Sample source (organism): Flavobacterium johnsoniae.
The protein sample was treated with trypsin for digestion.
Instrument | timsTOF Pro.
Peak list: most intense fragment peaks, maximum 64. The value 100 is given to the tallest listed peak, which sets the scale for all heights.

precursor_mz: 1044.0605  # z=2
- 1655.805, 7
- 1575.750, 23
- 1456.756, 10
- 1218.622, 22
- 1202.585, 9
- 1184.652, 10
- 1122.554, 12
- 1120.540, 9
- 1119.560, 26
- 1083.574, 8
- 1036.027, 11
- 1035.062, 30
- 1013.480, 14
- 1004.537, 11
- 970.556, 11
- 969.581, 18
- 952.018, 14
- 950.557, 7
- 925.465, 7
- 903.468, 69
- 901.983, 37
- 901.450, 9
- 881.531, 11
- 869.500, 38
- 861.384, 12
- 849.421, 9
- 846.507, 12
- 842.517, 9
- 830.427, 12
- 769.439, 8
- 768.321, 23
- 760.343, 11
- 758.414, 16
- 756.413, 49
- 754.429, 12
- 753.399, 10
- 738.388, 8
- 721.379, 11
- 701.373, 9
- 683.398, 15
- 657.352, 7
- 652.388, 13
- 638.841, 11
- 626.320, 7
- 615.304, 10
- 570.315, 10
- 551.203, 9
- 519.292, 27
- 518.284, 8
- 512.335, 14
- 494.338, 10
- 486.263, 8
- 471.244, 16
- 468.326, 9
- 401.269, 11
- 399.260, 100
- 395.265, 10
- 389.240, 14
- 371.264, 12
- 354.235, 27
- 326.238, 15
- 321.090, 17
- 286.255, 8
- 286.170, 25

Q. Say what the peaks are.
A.
y3 +ELK	389.240
y4 +E	518.284
y8	903.468
y9 +T	1004.537
y10 +D	1119.560
y11 +V	1218.622
y14 +EDI	1575.750
b4	399.260
b5 +I	512.335
b7 +ED	756.413
b8 +I	869.500
b10 +VD	1083.574
b11 +T	1184.652
b14 +GNT	1456.756
y12-H2O++	657.352
b5-H2O	494.338
b9-H2O	950.557
a4	371.264
prec-H2O++	1035.062
internal-IIED	471.244

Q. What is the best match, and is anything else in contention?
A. SVVIIEDIVDTGNTIEELK
Assignment confidence: confident, 99%
Other candidates: n/a

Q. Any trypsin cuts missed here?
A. No site was missed.

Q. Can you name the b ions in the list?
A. b4, b5, b7, b8, b10, b11 and b14.